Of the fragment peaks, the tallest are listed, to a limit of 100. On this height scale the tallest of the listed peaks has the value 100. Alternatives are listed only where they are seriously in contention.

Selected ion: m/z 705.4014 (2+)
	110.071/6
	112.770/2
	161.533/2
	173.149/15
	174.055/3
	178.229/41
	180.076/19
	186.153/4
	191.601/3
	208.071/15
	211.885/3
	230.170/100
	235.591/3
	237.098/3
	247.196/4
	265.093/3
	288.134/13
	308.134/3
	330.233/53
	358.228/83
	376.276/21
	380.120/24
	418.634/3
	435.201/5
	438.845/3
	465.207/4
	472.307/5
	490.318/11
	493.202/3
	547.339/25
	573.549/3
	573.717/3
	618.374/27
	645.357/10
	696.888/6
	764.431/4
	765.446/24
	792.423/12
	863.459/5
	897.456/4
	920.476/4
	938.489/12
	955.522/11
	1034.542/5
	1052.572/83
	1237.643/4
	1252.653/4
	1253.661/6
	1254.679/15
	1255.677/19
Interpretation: (+229.16)-QPW(+3.99)FAGNK(+229.16) [probable]
Molecular formula: C60[13C]8H102N14[15N]2O16
Calculated monoisotopic mass: 1408.7869 Da
Backbone bonds with an ion: 7 of 7
Residues whose order the peaks leave open: none
Peak identities:
* 230.170 = whole tag
* 358.228 = b1
* 1052.572 = y7
* 330.233 = a1
* 618.374 = y4
* 547.339 = y3
* 765.446 = y5
* 376.276 = y1
* 288.134 = int PW(+3.99)
* 938.489 = y6-NH3
* 792.423 = b4
* 490.318 = y2
* 955.522 = y6
* 645.357 = b3
* 696.888 = precursor-NH3^2+
* 472.307 = y2-H2O
* 863.459 = b5
* 435.201 = int PW(+3.99)F
* 920.476 = b6
* 764.431 = a4

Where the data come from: The analysed material came from Rattus norvegicus. For digestion, trypsin was used. Precursors were fragmented using HCD; instrument: Q Exactive.